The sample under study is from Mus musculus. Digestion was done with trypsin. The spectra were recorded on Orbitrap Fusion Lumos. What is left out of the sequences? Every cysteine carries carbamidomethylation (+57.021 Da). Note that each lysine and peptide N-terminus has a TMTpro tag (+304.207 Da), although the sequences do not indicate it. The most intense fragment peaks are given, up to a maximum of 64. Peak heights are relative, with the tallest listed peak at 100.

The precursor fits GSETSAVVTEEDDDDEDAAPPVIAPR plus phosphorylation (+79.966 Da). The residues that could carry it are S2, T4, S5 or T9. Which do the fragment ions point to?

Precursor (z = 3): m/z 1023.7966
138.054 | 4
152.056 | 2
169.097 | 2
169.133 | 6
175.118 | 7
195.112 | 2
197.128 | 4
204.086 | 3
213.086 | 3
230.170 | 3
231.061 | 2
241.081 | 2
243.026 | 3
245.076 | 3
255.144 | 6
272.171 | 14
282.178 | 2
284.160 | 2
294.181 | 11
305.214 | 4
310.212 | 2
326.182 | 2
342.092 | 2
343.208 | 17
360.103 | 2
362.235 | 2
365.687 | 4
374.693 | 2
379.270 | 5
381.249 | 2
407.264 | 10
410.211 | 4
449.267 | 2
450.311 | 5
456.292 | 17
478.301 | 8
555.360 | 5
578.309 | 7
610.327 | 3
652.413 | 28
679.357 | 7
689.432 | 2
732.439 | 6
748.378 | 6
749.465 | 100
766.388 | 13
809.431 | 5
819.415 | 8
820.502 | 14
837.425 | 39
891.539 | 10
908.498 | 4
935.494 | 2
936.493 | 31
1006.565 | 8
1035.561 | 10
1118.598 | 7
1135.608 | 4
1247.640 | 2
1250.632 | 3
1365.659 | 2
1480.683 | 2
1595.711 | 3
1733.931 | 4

Evidence: b5 at 766.388, b6 at 837.425 and b7 at 936.493. Fits T9. Does not fit S5. Agreement with b5 at 766.388, b6 at 837.425 and b7 at 936.493 is found for T9 but not for T4. Placement on T9 fits b5 at 766.388, b6 at 837.425 and b7 at 936.493; placement on S2 does not. Site = T9; peptide = GSETSAVVT(ph)EEDDDDEDAAPPVIAPR.

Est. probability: 0.99
Peak annotations: {"y7": 749.465, "b6": 837.425, "b7": 936.493, "y6": 652.413, "y3": 343.208, "y4": 456.292, "y2": 272.171, "y8": 820.502, "b5": 766.388, "int PPV": 294.181, "y9": 891.539, "b8": 1035.561, "int PPVI": 407.264, "int PPVIA": 478.301, "y10": 1006.565, "b6-H2O": 819.415, "b9-H3PO4": 1118.598, "y1": 175.118, "b4": 679.357, "b3": 578.309, "int PV-CO": 169.133, "y2-NH3": 255.144, "b5-H2O": 748.378, "y7-NH3": 732.439, "a6": 809.431, "y5": 555.360, "int PV": 197.128, "a7": 908.498, "y11": 1135.608, "whole tag": 305.214, "y12": 1250.632, "int ED": 245.076, "y15": 1595.711, "int PP": 195.112, "b10-H3PO4": 1247.640, "y3-NH3": 326.182, "int EDD": 360.103, "b1": 362.235, "b2": 449.267, "int IAP": 282.178, "y14": 1480.683, "int DD": 231.061, "int PVI": 310.212, "y13": 1365.659, "int EDD-H2O": 342.092, "int PVIA": 381.249, "int AP": 169.097}